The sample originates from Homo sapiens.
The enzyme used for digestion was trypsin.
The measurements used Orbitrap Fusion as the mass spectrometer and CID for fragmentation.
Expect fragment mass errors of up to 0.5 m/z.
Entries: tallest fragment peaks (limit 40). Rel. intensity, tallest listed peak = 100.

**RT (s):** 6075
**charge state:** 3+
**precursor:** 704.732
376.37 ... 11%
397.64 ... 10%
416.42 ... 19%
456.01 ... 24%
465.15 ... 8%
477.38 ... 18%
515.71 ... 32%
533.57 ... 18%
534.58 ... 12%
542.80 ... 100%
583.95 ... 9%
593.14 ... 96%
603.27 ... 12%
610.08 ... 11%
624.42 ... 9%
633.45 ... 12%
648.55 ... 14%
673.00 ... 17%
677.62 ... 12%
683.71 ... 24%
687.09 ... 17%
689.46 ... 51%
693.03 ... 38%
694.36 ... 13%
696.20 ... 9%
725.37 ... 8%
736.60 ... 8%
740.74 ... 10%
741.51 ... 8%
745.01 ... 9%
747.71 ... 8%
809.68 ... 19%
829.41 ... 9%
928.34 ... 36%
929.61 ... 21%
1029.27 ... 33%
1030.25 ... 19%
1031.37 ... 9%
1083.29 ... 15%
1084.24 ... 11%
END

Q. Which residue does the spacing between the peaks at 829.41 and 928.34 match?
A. Observed difference: 98.93. Matching residue: valine (V). Residue mass: 99.07.

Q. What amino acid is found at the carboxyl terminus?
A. Residue: lysine (K).

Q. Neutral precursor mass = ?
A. Taking the proton mass 1.00728 off the m/z and then multiplying by 3 gives 2111.174 Da.

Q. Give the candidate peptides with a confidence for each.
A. (+229.16)-AIINSTVTPNM(+15.99)TFTK(+229.16), high

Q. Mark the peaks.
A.
  465.15 b7++
  477.38 y2
  515.71 b8++
  593.14 y8++
  693.03 y10++
  694.36 b11++
  725.37 y4
  745.01 b12++
  829.41 b6
  928.34 b7
  1029.27 b8
  1030.25 b8 isotope
  1083.29 y7
  1084.24 y7 isotope

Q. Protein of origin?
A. Homer protein homolog 3 (HOMER3, Q9NSC5), residues 58 to 72.

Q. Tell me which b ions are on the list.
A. b6, b7, b8, b11 and b12.